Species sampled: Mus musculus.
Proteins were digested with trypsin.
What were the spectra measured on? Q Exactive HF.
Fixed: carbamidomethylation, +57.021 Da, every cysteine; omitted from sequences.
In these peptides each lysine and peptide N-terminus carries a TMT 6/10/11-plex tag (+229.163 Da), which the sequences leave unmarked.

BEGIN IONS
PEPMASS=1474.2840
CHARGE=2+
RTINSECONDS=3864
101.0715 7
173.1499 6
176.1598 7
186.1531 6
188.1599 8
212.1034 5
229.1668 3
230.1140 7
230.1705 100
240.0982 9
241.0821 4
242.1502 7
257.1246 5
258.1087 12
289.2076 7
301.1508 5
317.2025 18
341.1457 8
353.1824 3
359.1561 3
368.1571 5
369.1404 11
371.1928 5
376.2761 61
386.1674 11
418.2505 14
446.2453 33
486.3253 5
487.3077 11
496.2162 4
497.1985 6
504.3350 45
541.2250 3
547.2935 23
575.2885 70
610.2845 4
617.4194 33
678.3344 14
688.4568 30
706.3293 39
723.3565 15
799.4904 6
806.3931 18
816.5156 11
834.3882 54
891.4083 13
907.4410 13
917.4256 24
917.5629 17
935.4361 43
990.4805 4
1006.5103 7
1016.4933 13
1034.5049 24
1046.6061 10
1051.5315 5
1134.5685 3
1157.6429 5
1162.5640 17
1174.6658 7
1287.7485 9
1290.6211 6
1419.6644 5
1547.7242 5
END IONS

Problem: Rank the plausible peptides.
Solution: {"SEEMQTVQQEQILQETQALQK": "99%"}

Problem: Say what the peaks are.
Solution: y1 = 376.28 | y2 = 504.34 | y3 = 617.42 | y4 = 688.46 | y5 = 816.52 | y6 = 917.56 | y7 = 1046.61 | y8 = 1174.67 | y9 = 1287.75 | b1 = 317.20 | b2 = 446.25 | b3 = 575.29 | b4 = 706.33 | b5 = 834.39 | b6 = 935.44 | b7 = 1034.50 | b8 = 1162.56 | b9 = 1290.62 | b10 = 1419.66 | b11 = 1547.72 | y2-H2O = 486.33 | y2-NH3 = 487.31 | y5-NH3 = 799.49 | y8-NH3 = 1157.64 | b6-H2O = 917.43 | b7-H2O = 1016.49 | a1 = 289.21 | a2 = 418.25 | a3 = 547.29 | a4 = 678.33 | a5 = 806.39 | a6 = 907.44 | a7 = 1006.51 | a8 = 1134.57 | int QT-H2O = 212.10 | int QT = 230.11 | int QE-H2O = 240.10 | int QI = 242.15 | int QQ = 257.12 | int QE = 258.11 | int TQA = 301.15 | int QET-H2O = 341.15 | int EQI-H2O = 353.18 | int QET = 359.16 | int QQE-H2O = 368.16 | int EQI = 371.19 | int QQE = 386.17 | Imm-Q = 101.07 | tag ion = 230.17

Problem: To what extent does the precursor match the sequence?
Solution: Calculated m/z 1474.2760 implies an error of +5.4 ppm.

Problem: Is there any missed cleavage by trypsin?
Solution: Zero.

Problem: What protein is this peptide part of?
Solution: Plectin (Plec, Q9QXS1), residues 2618 to 2638.

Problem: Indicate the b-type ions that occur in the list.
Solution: b1, b2, b3, b4, b5, b6, b7, b8, b9, b10 and b11.